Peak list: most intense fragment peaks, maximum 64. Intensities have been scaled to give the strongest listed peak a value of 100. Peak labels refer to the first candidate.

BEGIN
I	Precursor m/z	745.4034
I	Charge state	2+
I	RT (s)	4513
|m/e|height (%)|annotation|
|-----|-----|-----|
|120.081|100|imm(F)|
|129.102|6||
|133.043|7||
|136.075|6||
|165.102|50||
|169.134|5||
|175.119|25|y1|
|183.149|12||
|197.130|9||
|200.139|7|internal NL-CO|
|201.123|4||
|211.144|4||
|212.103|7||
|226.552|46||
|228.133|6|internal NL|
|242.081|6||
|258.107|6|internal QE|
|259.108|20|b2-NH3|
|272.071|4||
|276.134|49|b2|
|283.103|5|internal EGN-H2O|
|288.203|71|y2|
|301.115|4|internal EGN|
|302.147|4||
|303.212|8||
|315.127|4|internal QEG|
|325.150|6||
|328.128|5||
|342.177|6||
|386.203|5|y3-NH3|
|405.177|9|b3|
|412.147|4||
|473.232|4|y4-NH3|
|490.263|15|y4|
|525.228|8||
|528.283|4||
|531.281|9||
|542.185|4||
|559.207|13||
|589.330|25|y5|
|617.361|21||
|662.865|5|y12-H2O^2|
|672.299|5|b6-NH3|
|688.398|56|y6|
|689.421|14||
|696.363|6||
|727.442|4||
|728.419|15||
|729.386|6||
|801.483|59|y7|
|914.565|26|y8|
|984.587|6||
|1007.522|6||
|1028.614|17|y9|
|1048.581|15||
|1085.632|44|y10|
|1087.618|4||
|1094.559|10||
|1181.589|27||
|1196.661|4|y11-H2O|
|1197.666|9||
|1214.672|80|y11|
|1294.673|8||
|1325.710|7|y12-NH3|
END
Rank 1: FQEGNLIVVSDIR (secure)
Molecular formula: C66H108N18O21
Calculated monoisotopic mass: 1488.7936 Da
Mass error: -0.9 ppm
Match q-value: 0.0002
Protein: Large ribosomal subunit protein uL4 (rplD, A0ABX5QRJ7)
Location: 118-130
Neutral mass: 1488.792 Da
Stretches of unproven order: F1-Q2, S10-D11

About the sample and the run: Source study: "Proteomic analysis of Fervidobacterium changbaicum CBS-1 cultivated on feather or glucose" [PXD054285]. The sample was sourced from Fervidobacterium changbaicum. Sample details: strain: CBS-1; genome: CP026721. Proteolysis: trypsin. Acquisition instrument: Orbitrap Exploris 480.